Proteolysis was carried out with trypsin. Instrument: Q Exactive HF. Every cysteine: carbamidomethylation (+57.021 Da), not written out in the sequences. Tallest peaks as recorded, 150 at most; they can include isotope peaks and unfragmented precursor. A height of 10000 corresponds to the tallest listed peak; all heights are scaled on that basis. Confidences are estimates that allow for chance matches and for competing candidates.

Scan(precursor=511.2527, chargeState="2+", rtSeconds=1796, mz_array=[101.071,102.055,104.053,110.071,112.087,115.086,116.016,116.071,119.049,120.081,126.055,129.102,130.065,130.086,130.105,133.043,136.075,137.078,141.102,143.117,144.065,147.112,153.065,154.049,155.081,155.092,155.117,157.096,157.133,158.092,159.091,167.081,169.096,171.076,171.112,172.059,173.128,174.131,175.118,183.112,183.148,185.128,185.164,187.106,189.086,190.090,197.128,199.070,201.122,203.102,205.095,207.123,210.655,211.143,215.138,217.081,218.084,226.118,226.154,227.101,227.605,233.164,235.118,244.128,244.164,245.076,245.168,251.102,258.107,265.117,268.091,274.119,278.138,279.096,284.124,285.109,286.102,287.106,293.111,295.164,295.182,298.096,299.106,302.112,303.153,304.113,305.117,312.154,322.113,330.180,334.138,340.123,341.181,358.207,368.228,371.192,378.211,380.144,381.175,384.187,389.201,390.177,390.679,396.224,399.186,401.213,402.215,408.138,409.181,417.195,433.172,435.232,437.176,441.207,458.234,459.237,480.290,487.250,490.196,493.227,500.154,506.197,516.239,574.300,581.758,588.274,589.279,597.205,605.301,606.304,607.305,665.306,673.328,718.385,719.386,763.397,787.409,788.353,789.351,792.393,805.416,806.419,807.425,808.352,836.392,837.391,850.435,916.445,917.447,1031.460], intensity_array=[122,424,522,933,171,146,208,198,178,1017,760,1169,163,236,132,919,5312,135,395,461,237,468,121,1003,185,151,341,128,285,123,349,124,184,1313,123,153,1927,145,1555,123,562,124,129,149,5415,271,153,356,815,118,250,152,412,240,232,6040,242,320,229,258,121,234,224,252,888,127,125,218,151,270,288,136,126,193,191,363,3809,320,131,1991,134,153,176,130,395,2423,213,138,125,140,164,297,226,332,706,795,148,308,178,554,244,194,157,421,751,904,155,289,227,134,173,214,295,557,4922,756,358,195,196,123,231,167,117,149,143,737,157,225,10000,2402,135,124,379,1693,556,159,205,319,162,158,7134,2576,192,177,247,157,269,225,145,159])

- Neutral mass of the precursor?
  The m/z less the proton mass (1.00728), all multiplied by 2, is 1020.491 Da.

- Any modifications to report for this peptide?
  No.

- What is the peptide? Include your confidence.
  SESIFGPER
Confidence: very high, 99%

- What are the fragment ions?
  102.055: immonium E | 112.087: immonium R-17 | 120.081: immonium F | 155.081: internal-GP | 158.092: y1-17 | 173.128: internal-SI-28 | 174.131: internal-SI-28+i | 175.118: y1 | 183.112: internal-SI-18 | 189.086: a2 | 190.090: a2+i | 199.070: b2-18 | 201.122: internal-SI | 205.095: internal-FG | 217.081: b2 | 218.084: b2+i | 227.101: internal-PE | 284.124: internal-GPE | 286.102: b3-18 | 287.106: b3-18+i | 303.153: y5(2+) | 304.113: b3 | 305.117: b3+i | 384.187: y3-17 | 389.201: a4 | 399.186: b4-18 | 401.213: y3 | 402.215: y3+i | 417.195: b4 | 441.207: y4-17 | 458.234: y4 | 459.237: y4+i | 588.274: y5-17 | 589.279: y5-17+i | 605.301: y5 | 606.304: y5+i | 607.305: y5+2i | 718.385: y6 | 719.386: y6+i | 787.409: y7-18 | 805.416: y7 | 806.419: y7+i | 807.425: y7+2i | 916.445: y8-18 | 917.447: y8-18+i